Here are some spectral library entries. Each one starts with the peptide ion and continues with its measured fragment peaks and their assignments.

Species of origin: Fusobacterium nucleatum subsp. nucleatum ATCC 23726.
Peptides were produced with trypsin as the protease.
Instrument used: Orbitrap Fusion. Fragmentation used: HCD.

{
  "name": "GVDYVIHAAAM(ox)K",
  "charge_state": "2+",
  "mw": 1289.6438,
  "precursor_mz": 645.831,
  "productMz": [120.08, 124.75, 129.10, 130.09, 136.08, 147.11, 157.10, 173.43, 173.47, 175.12, 199.07, 207.11, 215.14, 216.10, 230.15, 235.15, 251.10, 260.08, 262.13, 263.07, 272.12, 279.10, 294.15, 365.18, 378.17, 407.19, 435.19, 436.22, 443.26, 464.26, 506.26, 507.26, 510.26, 534.26, 535.79, 547.28, 568.30, 575.26, 580.32, 598.30, 606.27, 628.32, 693.41, 757.40, 792.46, 793.49, 856.47, 955.53, 997.52, 1070.57, 1134.58],
  "y": [740, 534, 9999, 1501, 3774, 2373, 4191, 5444, 1315, 1132, 727, 1398, 890, 1454, 804, 795, 1456, 752, 695, 729, 6435, 2208, 1248, 1509, 1140, 2810, 1913, 1633, 2359, 1017, 1177, 2217, 851, 1503, 1069, 879, 767, 1148, 4133, 1484, 2459, 1167, 3493, 4887, 2303, 1709, 1979, 1296, 903, 2389, 1064],
  "label": ["", "", "a2", "y1-NH3", "imm Y", "y1", "b2", "", "", "", "", "", "", "", "y2-CH4SO", "", "internal DY-CO", "", "", "", "b3", "internal DY", "y2", "y3", "", "a4", "b4", "y4", "y5-CH4SO", "", "a5", "y5", "", "b5", "", "", "", "", "y6-CH4SO", "", "", "", "y7-CH4SO", "y7", "", "", "y8", "y9-CH4SO", "b10", "y10-CH4SO", "y10"]
}
Estimated confidence: very high

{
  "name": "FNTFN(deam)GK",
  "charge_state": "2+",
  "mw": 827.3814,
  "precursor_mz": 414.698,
  "productMz": [102.05, 110.07, 113.11, 120.08, 120.10, 120.11, 129.07, 129.10, 129.12, 130.09, 136.08, 141.10, 147.09, 147.11, 155.08, 157.13, 158.09, 159.11, 165.10, 169.10, 172.07, 173.09, 173.44, 175.09, 175.12, 185.13, 185.16, 186.12, 187.07, 187.11, 188.10, 198.09, 204.13, 213.16, 216.10, 217.10, 221.13, 226.12, 228.07, 230.15, 234.12, 239.12, 240.13, 245.09, 248.16, 249.12, 251.15, 258.15, 262.12, 265.16, 273.16, 277.12, 283.14, 284.13, 286.19, 300.15, 301.15, 302.13, 303.21, 313.69, 317.16, 318.15, 319.16, 345.16, 346.15, 354.15, 355.16, 359.16, 363.17, 364.15, 387.21, 423.22, 430.21, 432.24, 434.23, 448.22, 452.26, 466.23, 469.28, 474.22, 505.26, 512.28, 529.31, 543.24, 549.27, 561.25, 562.25, 567.28, 600.31, 609.33, 618.35, 626.36, 646.29, 653.28, 663.30, 664.30, 681.33, 708.34, 717.41, 748.33],
  "y": [407, 945, 152, 9999, 184, 153, 128, 2309, 149, 870, 207, 1084, 126, 1184, 131, 564, 171, 165, 155, 495, 138, 129, 668, 288, 886, 330, 1965, 254, 172, 211, 137, 185, 2627, 438, 327, 1327, 453, 226, 145, 197, 330, 157, 529, 565, 341, 327, 154, 301, 372, 147, 162, 154, 196, 128, 142, 372, 567, 442, 949, 384, 212, 397, 2651, 263, 145, 177, 213, 129, 148, 152, 125, 127, 149, 129, 337, 307, 135, 730, 146, 156, 418, 245, 1554, 247, 173, 232, 378, 426, 133, 218, 705, 1337, 175, 141, 191, 511, 283, 178, 213, 212],
  "label": ["", "", "", "imm F", "", "", "", "y1-H2O", "", "y1-NH3", "", "", "", "y1", "", "", "", "", "", "", "", "", "", "", "", "", "", "y2-H2O", "", "y2-NH3", "internal NT-CO", "internal NT-H2O", "y2", "", "internal NT", "", "internal TF-CO", "", "", "", "a2", "", "", "b2-NH3", "", "internal TF", "", "", "b2", "", "", "", "", "", "", "", "y3-H2O", "y3-NH3", "", "", "", "", "y3", "b3-H2O", "b3-NH3", "", "", "", "b3", "internal TFN(deam)", "", "", "", "", "", "y4-H2O", "", "y4", "", "", "", "", "", "", "y5-H2O", "", "", "y5", "", "", "", "", "", "", "y6-H2O", "y6-NH3", "y6", "", "", ""]
}
Estimated confidence: very high

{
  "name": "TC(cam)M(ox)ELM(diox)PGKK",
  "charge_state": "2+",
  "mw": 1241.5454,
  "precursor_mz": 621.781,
  "productMz": [119.08, 120.08, 129.10, 130.09, 143.20, 145.10, 147.11, 149.44, 149.46, 149.48, 153.07, 173.43, 173.47, 175.12, 186.12, 222.12, 227.05, 234.09, 244.08, 262.09, 275.21, 277.08, 283.18, 332.23, 429.28, 437.12, 459.23, 530.75, 539.26, 539.76, 553.21, 562.75, 568.27, 571.26, 571.76, 589.79, 590.29, 591.15, 592.31, 604.29, 689.39, 705.40, 816.42, 818.44, 834.45, 917.48, 981.47, 1077.48],
  "y": [4963, 378, 3615, 1174, 397, 1012, 2282, 865, 1429, 596, 503, 2428, 961, 444, 925, 1506, 1932, 1171, 542, 3369, 1024, 475, 4787, 1020, 9999, 847, 597, 752, 1433, 1090, 906, 569, 534, 1767, 2199, 869, 1038, 596, 2207, 530, 717, 1916, 517, 880, 2265, 4826, 3537, 635],
  "label": ["", "", "y1-H2O", "y1-NH3", "", "", "y1", "", "", "", "", "", "", "", "internal GK", "", "", "a2", "b2-H2O", "b2", "y2", "", "internal PGK", "y3", "y4", "internal C(cam)M(ox)E", "", "", "y9-CH4SO++", "", "", "y9-NH3++", "", "y9++", "y9++ 13C", "precursor-CH4SO++", "precursor-CH4SO++ 13C", "", "y5", "", "", "y6", "y7-H2O", "", "y7", "y8-CH4SO", "y8", ""]
}
Estimated confidence: high

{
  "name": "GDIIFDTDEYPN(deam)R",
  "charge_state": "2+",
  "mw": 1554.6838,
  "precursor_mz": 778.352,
  "productMz": [136.07, 141.06, 147.11, 152.61, 155.12, 157.13, 158.09, 173.06, 173.43, 175.09, 175.12, 183.11, 185.13, 185.16, 186.09, 186.12, 199.07, 199.18, 200.14, 201.12, 204.13, 212.10, 213.09, 218.15, 226.12, 227.18, 228.13, 229.12, 230.11, 233.16, 235.11, 240.13, 248.14, 256.09, 258.14, 261.16, 286.14, 290.14, 300.16, 311.17, 315.13, 320.12, 327.17, 353.22, 354.21, 357.18, 358.16, 370.17, 370.82, 371.23, 376.18, 387.20, 388.20, 399.22, 405.22, 428.21, 433.21, 445.21, 461.17, 472.79, 479.19, 518.30, 532.26, 533.23, 534.30, 542.23, 549.31, 550.26, 661.30, 679.31, 736.38, 794.34, 851.36, 894.44, 895.38, 897.41, 900.43, 956.47, 958.45, 992.40, 993.39, 994.42, 1009.45, 1010.41, 1085.52, 1113.52, 1139.46, 1140.49, 1141.38, 1156.53, 1157.48, 1213.58, 1270.57, 1328.64],
  "y": [801, 209, 391, 121, 147, 230, 804, 384, 1478, 264, 3789, 250, 179, 163, 417, 188, 216, 723, 740, 298, 286, 159, 224, 263, 244, 420, 523, 249, 276, 768, 210, 627, 159, 182, 1797, 473, 7900, 306, 235, 174, 368, 731, 303, 330, 320, 232, 230, 1629, 200, 889, 250, 2583, 929, 696, 275, 194, 531, 181, 218, 191, 220, 229, 230, 352, 322, 210, 565, 2646, 449, 3137, 232, 1282, 250, 207, 4253, 384, 251, 1007, 264, 514, 571, 223, 468, 5278, 561, 275, 508, 383, 240, 343, 9999, 389, 1809, 323],
  "label": ["imm Y", "", "", "", "", "", "y1-NH3", "b2", "", "", "y1", "", "", "", "", "", "", "internal II-CO", "", "", "", "", "internal PN(deam)", "", "", "internal II", "", "", "", "", "", "", "", "", "a3", "", "b3", "y2", "", "", "", "", "", "", "", "", "", "y3-NH3", "", "", "internal IFD", "y3", "", "b4", "", "", "", "", "", "", "", "", "y4-H2O", "y4-NH3", "", "", "", "y4", "y5-H2O", "y5", "", "y6", "", "", "y7", "", "", "", "", "y8-H2O", "y8-NH3", "", "", "y8", "", "", "y9-H2O", "", "", "", "y9", "", "y10", ""]
}
Estimated confidence: very high